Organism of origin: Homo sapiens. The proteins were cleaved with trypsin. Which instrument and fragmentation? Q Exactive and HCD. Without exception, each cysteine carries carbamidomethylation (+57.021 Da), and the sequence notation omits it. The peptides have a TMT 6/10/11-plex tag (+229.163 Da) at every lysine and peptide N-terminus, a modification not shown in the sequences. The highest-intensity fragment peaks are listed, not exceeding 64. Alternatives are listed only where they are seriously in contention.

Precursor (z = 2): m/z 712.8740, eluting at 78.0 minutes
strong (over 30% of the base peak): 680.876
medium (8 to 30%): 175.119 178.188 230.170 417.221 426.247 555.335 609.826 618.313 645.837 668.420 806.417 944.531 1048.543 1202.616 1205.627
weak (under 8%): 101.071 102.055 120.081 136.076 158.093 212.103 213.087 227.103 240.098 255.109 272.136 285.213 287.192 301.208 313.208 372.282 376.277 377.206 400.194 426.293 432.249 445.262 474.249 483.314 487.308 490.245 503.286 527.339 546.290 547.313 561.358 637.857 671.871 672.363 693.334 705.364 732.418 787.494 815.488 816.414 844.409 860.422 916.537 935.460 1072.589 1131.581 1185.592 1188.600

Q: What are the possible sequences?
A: {"M(ox)LELFEQNR": "99%"}

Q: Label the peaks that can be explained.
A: imm(Q) (101.071); imm(E) (102.055); imm(F) (120.081); y1-NH3 (158.093); y1 (175.119); tag ion (230.170); y2-NH3 (272.136); b1 (377.206); y3-NH3 (400.194); y3 (417.221); b2-CH4SO (426.293); b3-CH4SO (555.335); b4-CH4SO (668.420); precursor-CH4SO(2+) (680.876); y5 (693.334); b4 (732.418); y6 (806.417); b5-CH4SO (815.488); y7 (935.460); b6-CH4SO (944.531); y8 (1048.543); b7-CH4SO (1072.589)

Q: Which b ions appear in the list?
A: b1 and b4.